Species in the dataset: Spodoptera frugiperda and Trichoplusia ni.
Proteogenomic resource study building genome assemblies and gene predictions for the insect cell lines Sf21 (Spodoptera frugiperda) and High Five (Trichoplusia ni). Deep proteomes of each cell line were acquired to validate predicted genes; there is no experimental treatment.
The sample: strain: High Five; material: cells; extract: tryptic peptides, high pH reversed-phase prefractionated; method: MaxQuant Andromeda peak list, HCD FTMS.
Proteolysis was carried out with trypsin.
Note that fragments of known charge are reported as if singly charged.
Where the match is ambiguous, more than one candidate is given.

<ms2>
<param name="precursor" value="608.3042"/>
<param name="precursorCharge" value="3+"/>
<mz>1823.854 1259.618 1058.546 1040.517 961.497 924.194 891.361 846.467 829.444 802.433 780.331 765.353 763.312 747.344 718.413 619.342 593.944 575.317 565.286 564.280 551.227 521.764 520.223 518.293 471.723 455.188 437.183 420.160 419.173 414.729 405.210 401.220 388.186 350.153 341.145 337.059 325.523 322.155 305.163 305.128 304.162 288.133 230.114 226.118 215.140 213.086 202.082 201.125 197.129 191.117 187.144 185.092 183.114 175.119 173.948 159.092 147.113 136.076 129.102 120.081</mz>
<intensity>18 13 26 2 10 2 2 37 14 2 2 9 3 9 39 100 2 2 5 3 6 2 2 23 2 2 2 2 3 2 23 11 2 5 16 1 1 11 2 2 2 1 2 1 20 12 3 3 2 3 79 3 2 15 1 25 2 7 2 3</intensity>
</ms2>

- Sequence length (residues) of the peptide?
  15 residues long.

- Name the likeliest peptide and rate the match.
  TIWYSNPDQVTITER
Certainty: near certain, 99%

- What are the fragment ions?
  136.076 = Imm-Y, 159.092 = Imm-W, 175.119 = y1, 183.114 = int. VT-H2O, 185.092 = int. PD-CO, 187.144 = a2, 197.129 = b2-H2O, 201.125 = int. VT, 202.082 = int. SN, 213.086 = int. PD, 215.140 = b2, 304.162 = y2, 322.155 = int. WY-CO, 341.145 = int. PDQ, 350.153 = int. WY, 388.186 = y3-NH3, 401.220 = b3, 405.210 = y3, 414.729 = y7-H2O²⁺, 419.173 = int. WYS-H2O, 437.183 = int. WYS, 455.188 = int. NPDQ, 518.293 = y4, 551.227 = int. WYSN, 564.280 = b4, 619.342 = y5, 718.413 = y6, 747.344 = b6-H2O, 765.353 = b6, 829.444 = y7-NH3, 846.467 = y7, 961.497 = y8, 1058.546 = y9, 1259.618 = y11

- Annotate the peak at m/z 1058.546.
  Ion: y9. m/z: 1058.546. Corresponds to the last 9 residues (PDQVTITER), charge 1+.

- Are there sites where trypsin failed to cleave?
  Count: 0.